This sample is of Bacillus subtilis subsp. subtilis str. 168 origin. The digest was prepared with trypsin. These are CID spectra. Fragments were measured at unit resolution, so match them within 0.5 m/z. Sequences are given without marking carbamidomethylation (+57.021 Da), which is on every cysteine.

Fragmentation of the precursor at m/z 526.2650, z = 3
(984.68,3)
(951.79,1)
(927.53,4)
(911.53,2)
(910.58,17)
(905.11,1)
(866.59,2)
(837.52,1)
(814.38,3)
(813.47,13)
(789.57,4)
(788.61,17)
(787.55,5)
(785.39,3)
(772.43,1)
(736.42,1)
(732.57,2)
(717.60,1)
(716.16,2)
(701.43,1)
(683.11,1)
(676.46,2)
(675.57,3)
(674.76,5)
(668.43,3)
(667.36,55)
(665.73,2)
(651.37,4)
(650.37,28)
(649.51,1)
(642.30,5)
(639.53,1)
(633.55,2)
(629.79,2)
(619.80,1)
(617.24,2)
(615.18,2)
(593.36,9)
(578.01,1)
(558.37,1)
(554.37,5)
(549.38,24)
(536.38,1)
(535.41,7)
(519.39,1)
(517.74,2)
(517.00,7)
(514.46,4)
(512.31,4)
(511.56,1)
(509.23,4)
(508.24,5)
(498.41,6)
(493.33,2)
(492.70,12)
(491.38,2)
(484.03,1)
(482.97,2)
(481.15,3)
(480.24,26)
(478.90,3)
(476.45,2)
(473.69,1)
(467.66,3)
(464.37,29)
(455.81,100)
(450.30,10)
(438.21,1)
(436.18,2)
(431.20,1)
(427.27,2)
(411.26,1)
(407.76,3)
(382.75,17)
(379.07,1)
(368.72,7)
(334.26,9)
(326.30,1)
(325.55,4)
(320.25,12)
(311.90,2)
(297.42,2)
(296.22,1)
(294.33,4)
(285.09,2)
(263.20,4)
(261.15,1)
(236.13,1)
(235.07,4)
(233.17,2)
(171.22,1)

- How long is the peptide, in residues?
  The peptide is 14 residues long.

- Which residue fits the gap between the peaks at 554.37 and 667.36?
  The observed gap, 112.99, agrees with the residue mass of leucine or isoleucine (L/I), 113.08.

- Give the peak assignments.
  294.33 [y2], 334.26 [b6²⁺], 382.75 [b7²⁺], 455.81 [y8²⁺], 464.37 [b8²⁺], 480.24 [y4], 481.15 [y4 13C], 492.70 [b9²⁺], 512.31 [y9²⁺], 549.38 [b10²⁺], 554.37 [b5], 593.36 [y5], 642.30 [b12²⁺], 650.37 [y6], 651.37 [y6 13C], 667.36 [b6], 668.43 [b6 13C], 813.47 [y7], 814.38 [y7 13C], 910.58 [y8], 911.53 [y8 13C], 927.53 [b8]

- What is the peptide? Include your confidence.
  GDHMLLPYGLGEFK (99%)

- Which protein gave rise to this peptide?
  Mannose-6-phosphate isomerase ManA (manA, O31646), residues 290 to 303.

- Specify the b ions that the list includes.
  b5, b6, b7, b8, b9, b10 and b12.

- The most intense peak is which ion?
  m/z 455.81 is identified as y8²⁺, representing the last 8 residues (PYGLGEFK), charge 2+.

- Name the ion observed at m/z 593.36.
  The peak at m/z 593.36 belongs to y5, i.e. the last 5 residues (LGEFK), charge 1+.